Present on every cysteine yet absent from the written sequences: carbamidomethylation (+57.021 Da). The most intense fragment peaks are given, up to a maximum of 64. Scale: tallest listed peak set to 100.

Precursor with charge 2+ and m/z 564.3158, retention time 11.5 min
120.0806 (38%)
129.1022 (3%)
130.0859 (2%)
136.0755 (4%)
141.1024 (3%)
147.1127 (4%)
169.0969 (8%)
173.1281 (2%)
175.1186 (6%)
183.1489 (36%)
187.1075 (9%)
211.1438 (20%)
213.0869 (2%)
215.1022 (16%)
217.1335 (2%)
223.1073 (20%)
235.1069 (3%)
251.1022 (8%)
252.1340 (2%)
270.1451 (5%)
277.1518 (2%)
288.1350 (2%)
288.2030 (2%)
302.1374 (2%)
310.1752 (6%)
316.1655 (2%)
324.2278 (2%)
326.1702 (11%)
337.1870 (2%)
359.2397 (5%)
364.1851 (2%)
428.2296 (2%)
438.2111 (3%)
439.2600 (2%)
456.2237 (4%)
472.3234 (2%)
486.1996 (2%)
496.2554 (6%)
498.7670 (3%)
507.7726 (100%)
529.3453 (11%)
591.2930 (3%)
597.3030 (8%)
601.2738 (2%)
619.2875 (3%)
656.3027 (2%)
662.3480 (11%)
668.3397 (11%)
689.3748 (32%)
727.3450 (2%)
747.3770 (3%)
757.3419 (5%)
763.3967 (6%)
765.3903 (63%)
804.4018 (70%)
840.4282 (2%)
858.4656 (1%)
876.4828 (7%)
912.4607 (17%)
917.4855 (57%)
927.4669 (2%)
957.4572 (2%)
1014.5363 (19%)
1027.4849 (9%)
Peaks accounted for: 175.12: y1 | 183.15: a2 | 211.14: b2 | 288.20: y2 | 324.23: b3 | 326.17: int. PLD | 359.24: y3 | 472.32: y4 | 486.20: int. PLDC | 498.77: y9-H2O 2+ | 507.77: y9 2+ | 529.35: y5 | 656.30: b6 | 689.37: y6 | 804.40: y7 | 840.43: b8 | 917.49: y8 | 1014.54: y9
Best hit: LPLDCGLALR
Estimated confidence: very high, 99%
Molecular formula: C49H86N14O14S
Share of listed intensity explained: 55%
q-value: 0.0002
Measured neutral mass: 1126.617 Da
Probable co-eluting peptide: VDFPATWYK (2+, m/z 563.78): 147.11: y1 | 215.10: b2 | 310.18: y2 | 496.26: y3 | 597.30: y4 | 668.34: y5 | 765.39: y6 | 912.46: y7 | 1027.48: y8

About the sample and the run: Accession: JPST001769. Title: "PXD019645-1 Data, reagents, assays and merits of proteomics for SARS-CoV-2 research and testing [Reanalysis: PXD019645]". Proteins were cut into peptides with trypsin. The measurements were made on Orbitrap Fusion Lumos.